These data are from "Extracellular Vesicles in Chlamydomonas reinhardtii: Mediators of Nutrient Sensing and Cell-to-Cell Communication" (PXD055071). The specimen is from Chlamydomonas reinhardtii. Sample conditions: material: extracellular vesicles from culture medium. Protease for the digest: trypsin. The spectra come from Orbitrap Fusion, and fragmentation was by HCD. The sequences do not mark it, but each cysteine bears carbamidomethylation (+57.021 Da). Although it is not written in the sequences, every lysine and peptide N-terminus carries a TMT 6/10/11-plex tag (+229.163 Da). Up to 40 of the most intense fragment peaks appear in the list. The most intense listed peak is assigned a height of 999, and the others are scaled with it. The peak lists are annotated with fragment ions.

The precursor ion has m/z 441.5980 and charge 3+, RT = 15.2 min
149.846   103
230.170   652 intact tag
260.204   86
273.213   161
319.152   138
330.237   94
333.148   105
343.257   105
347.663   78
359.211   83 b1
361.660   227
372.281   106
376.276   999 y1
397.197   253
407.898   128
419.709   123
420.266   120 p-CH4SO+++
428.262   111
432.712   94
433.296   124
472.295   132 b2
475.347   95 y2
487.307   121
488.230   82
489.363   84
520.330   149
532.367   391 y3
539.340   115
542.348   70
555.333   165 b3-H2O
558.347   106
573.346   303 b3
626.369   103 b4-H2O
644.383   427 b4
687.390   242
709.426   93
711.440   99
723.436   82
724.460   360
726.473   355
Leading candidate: ELTAM(ox)GVK (firm)
Mods: oxidation on M5
Monoisotopic mass: 1321.7681 Da
Precursor error: +3.1 ppm
Source protein: ATP synthase gamma chain, chloroplastic (ATPC, P12113)
Measured neutral mass: 1321.772 Da